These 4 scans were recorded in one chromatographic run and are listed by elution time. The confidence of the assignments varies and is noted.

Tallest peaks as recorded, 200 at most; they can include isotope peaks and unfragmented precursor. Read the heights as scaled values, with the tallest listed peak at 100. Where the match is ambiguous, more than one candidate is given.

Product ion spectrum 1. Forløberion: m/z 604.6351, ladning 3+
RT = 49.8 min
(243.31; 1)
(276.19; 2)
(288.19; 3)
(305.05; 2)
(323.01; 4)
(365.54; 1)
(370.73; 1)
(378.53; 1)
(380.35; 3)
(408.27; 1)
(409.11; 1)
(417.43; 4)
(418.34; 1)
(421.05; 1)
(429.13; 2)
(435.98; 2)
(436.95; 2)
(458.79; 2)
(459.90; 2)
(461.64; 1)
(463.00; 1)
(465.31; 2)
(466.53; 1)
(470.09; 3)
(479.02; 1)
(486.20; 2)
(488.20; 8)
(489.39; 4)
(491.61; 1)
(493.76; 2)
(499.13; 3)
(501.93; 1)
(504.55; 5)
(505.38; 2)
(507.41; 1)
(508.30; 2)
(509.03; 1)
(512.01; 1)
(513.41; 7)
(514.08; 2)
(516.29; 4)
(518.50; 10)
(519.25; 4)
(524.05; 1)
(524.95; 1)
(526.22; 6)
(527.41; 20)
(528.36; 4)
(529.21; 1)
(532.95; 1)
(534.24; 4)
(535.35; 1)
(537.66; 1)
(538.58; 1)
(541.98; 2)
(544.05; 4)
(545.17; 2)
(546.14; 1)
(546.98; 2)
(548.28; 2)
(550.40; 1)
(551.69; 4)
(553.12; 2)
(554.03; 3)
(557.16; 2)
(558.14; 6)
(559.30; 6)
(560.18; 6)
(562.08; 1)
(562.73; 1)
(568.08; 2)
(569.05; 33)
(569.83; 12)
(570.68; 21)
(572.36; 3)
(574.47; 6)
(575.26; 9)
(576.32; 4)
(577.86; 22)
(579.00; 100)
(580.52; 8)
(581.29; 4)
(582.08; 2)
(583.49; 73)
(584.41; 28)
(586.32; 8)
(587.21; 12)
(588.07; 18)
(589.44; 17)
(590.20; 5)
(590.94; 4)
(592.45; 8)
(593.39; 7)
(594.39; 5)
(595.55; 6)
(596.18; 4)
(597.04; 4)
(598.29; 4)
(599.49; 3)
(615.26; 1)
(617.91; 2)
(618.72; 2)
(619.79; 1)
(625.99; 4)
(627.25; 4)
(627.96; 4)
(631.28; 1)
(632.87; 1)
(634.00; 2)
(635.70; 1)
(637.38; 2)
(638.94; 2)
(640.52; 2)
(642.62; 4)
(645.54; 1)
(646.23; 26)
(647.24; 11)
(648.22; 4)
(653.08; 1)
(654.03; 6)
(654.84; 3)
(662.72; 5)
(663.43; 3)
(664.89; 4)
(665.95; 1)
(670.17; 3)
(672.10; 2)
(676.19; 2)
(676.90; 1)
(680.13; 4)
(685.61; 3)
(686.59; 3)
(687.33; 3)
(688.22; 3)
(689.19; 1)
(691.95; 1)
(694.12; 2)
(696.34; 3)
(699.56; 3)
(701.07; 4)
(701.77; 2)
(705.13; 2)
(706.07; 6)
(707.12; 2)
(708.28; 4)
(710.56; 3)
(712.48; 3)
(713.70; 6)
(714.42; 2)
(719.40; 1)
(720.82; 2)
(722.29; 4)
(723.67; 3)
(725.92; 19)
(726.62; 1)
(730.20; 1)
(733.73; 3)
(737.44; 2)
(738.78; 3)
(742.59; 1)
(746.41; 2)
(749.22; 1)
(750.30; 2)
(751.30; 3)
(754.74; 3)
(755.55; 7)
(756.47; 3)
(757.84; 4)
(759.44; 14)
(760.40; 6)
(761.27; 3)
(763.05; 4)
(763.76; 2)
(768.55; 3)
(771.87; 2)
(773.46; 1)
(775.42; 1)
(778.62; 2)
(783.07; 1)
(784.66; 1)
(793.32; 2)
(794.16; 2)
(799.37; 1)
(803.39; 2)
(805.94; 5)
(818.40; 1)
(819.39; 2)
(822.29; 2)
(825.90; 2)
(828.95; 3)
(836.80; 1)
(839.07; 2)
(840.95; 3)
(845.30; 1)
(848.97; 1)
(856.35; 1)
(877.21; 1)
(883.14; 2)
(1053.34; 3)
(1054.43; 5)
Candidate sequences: {"(cam)-VFDKDGNGYISAAELR": "50%", "VFDKD(cam)GNGYISAAELR": "10%", "VFDK(cam)DGNGYISAAELR": "10%"}
Measured neutral mass: 1810.883 Da
Ions assigned for the first candidate:
288.19 → y2
488.20 → y4
527.41 → b9++
559.30 → y5
583.49 → b10++
646.23 → y6
647.24 → y6 isotope
759.44 → y7
760.40 → y7 isotope
1053.34 → b9

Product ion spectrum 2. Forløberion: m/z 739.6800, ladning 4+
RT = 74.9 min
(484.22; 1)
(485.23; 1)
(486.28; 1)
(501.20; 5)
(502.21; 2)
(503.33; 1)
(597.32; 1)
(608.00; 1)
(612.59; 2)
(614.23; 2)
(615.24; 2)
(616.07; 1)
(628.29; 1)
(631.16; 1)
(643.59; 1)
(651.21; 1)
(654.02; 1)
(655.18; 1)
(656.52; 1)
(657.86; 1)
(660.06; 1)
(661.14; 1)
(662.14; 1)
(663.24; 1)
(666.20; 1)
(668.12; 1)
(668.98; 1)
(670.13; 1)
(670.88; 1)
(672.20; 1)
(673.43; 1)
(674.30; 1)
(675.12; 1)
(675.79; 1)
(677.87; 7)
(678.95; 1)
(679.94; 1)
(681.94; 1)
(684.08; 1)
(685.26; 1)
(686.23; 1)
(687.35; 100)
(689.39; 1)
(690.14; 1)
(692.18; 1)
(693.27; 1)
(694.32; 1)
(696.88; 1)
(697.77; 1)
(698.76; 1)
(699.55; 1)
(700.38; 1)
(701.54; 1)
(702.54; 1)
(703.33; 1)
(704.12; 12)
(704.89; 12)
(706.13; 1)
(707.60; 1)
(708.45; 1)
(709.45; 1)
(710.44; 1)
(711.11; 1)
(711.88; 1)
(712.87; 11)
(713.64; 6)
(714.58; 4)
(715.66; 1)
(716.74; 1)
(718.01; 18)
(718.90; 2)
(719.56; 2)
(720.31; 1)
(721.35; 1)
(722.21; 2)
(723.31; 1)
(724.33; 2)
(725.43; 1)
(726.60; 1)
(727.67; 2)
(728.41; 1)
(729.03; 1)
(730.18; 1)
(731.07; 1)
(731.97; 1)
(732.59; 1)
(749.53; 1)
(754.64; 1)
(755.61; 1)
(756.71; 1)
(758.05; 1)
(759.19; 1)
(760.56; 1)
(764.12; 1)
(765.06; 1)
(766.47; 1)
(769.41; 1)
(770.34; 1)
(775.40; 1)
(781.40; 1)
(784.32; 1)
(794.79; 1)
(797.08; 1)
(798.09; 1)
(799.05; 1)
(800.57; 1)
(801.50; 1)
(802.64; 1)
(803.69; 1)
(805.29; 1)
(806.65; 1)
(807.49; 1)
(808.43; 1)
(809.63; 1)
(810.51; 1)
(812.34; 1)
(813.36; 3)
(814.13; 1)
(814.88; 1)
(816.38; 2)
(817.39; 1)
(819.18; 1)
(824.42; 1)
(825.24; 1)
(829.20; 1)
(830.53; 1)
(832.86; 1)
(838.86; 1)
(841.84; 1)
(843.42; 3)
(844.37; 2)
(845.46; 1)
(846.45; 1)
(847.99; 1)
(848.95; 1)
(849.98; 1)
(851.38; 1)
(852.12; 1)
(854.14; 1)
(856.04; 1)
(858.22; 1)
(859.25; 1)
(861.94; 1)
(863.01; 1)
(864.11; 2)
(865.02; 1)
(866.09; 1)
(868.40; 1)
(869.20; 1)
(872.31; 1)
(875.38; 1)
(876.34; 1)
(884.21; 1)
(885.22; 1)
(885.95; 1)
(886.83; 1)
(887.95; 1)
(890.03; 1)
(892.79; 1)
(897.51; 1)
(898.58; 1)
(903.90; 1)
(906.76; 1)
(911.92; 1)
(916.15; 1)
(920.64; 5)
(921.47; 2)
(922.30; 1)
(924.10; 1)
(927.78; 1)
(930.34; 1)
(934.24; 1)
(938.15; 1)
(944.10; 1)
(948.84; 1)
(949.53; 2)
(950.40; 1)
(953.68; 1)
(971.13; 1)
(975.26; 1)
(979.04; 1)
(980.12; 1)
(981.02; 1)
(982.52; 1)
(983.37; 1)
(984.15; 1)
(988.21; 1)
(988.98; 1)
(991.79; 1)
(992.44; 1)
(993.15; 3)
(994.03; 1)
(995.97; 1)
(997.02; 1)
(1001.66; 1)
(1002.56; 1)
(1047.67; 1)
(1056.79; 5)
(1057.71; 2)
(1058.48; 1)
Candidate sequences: {"FVFDRPLPVSRLVSLIGSKTQIPTQR via the M+1 peak": "85%"}
Chemical formula: C135H224N38O36
Measured neutral mass: 2954.691 Da (M+1 peak)
Order not fixed by the main ion series: F1-I16, G17-K19, T20-I22, P23-R26
Ions assigned:
501.20 → y4
502.21 → y4 isotope
843.42 → y7
844.37 → y7 isotope
920.64 → b16++
1056.79 → b19++

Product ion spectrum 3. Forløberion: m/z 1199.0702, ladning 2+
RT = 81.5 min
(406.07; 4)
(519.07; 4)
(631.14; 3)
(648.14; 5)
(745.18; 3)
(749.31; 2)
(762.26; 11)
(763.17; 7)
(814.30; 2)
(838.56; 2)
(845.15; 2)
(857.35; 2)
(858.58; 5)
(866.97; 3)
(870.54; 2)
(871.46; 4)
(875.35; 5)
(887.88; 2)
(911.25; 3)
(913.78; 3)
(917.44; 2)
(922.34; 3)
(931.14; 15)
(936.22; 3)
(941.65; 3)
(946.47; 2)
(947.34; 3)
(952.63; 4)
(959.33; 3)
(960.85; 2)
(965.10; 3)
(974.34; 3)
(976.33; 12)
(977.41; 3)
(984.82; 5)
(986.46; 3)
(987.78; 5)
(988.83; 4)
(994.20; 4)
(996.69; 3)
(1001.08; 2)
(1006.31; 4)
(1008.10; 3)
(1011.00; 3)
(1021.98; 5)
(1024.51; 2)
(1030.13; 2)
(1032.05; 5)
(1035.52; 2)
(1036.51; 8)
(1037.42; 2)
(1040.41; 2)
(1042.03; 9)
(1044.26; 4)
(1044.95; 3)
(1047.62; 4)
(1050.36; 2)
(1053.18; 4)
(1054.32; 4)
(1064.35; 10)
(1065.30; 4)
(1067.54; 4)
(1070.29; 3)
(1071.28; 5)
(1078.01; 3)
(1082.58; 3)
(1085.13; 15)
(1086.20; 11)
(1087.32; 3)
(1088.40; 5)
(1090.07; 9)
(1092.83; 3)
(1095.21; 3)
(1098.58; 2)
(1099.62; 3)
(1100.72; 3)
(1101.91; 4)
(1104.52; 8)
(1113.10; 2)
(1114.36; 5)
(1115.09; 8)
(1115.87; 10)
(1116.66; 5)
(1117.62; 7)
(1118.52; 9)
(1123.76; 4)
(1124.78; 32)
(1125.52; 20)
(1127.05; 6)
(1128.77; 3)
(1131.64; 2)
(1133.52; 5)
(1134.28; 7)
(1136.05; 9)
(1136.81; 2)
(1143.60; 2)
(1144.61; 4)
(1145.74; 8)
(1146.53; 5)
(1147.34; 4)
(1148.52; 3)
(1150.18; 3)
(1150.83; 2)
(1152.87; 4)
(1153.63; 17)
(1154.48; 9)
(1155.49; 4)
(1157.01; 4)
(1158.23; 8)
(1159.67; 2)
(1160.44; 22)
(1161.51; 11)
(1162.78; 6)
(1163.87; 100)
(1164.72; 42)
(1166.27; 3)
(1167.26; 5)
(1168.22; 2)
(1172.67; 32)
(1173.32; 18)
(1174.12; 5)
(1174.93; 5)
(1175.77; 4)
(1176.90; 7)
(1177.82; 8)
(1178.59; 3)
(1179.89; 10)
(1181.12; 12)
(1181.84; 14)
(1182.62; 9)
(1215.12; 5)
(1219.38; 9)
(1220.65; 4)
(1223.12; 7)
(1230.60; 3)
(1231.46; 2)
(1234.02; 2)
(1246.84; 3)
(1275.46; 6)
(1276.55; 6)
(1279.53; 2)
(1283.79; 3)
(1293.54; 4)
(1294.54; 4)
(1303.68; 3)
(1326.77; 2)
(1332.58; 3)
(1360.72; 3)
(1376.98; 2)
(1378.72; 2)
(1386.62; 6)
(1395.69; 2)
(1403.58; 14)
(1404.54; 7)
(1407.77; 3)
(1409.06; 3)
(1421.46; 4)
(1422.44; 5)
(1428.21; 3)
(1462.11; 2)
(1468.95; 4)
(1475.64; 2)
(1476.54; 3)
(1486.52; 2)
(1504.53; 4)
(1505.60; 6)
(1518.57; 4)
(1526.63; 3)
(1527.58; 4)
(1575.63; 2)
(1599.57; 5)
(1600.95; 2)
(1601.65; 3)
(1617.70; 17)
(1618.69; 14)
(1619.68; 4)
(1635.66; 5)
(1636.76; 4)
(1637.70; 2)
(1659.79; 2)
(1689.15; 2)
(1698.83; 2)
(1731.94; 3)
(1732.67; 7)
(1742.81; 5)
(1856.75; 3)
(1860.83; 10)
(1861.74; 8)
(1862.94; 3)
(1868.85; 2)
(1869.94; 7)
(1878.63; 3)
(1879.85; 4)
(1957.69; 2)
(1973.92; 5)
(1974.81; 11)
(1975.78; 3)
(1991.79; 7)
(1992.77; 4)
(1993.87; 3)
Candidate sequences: {"(cam)-EENVGLHQTLDQTLNELNC(cam)I": "25%", "EENVGLH(cam)QTLDQTLNELNC(cam)I": "20%", "EE(cam)NVGLHQTLDQTLNELNC(cam)I": "10%", "E(cam)ENVGLHQTLDQTLNELNC(cam)I": "5%"}
Measured neutral mass: 2396.126 Da
Ions assigned for the first candidate:
406.07 → y3
762.26 → y6
763.17 → y6 isotope
875.35 → y7
946.47 → b8-H2O
947.34 → b8-NH3
976.33 → y8
977.41 → y8 isotope
1104.52 → y9
1124.78 → b19-H2O++
1160.44 → b10-H2O
1219.38 → y10
1293.54 → b11
1294.54 → b11 isotope
1332.58 → y11
1403.58 → b12-H2O
1617.70 → b14-H2O
1618.69 → b14-H2O isotope
1698.83 → y14
1860.83 → b16-H2O
1868.85 → y16
1973.92 → b17-H2O
1974.81 → b17-NH3
1975.78 → b17-NH3 isotope

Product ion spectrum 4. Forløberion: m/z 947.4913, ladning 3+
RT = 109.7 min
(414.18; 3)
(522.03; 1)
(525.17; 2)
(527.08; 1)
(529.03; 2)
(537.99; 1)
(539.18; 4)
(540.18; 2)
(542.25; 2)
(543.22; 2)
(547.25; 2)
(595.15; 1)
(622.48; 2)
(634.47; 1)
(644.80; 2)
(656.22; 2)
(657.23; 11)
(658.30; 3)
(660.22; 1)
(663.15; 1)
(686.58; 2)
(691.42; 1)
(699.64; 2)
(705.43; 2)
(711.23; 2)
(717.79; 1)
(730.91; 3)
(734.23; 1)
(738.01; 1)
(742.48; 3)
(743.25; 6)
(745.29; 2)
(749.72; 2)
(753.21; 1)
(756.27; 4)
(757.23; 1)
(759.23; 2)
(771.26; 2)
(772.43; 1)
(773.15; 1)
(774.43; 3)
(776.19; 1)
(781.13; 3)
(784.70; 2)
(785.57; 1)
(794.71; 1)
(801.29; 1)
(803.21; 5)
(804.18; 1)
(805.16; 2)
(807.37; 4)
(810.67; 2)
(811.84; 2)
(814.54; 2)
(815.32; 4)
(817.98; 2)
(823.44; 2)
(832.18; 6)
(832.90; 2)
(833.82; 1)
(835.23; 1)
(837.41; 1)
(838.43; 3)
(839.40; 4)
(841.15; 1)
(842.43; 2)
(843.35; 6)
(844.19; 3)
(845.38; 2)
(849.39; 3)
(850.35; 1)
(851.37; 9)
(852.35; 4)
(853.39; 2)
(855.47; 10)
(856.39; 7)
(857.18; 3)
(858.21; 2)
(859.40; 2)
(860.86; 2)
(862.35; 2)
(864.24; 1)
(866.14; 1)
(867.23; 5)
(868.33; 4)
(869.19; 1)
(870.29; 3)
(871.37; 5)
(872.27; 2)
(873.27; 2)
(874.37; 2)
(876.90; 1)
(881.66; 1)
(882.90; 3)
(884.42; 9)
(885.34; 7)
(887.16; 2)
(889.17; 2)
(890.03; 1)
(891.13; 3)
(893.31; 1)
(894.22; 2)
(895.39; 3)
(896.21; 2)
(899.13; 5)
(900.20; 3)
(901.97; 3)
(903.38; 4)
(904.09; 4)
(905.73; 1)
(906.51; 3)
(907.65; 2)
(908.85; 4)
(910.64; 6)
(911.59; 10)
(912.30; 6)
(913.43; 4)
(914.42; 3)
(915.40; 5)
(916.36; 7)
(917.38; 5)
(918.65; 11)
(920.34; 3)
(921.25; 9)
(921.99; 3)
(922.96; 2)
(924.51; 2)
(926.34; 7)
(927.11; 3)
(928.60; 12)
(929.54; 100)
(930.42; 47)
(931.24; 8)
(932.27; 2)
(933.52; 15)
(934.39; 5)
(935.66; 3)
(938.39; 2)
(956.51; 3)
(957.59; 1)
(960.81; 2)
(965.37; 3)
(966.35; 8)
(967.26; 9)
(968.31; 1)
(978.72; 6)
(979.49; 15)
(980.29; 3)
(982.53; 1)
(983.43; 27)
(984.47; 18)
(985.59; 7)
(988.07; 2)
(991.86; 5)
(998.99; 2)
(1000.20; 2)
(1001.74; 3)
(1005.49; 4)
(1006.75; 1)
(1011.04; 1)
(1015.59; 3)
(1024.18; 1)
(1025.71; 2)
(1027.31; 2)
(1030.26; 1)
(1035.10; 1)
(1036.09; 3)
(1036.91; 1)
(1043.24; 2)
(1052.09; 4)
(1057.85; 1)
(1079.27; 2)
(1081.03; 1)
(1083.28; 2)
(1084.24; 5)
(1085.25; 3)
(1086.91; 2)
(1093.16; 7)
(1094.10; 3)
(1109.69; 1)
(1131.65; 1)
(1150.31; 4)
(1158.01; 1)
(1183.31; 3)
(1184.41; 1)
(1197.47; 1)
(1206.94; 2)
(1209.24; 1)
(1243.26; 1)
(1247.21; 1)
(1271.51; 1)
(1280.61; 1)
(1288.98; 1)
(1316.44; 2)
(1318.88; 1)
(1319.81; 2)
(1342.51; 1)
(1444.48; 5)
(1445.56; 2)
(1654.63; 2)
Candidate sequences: {"NLSDLIDLVPSLC(cam)EDLLSSVD(cam)QPLK": "25%", "NLSDLIDLVPSLC(cam)EDLLSSVDQPLK(cam)": "5%"}
Measured neutral mass: 2839.452 Da
Ions assigned for the first candidate:
543.22 → b5
657.23 → y5
658.30 → y5 isotope
756.27 → y6
757.23 → y6 isotope
771.26 → b7
772.43 → b7 isotope
843.35 → y7
844.19 → y7 isotope
884.42 → b8
885.34 → b8 isotope
929.54 → y16++
966.35 → b9-NH3
979.49 → y17++
983.43 → b9
984.47 → b9 isotope

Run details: Proteolytic enzyme: trypsin. Fragmentation was carried out by CID. Fragment m/z values are accurate only to about 0.5.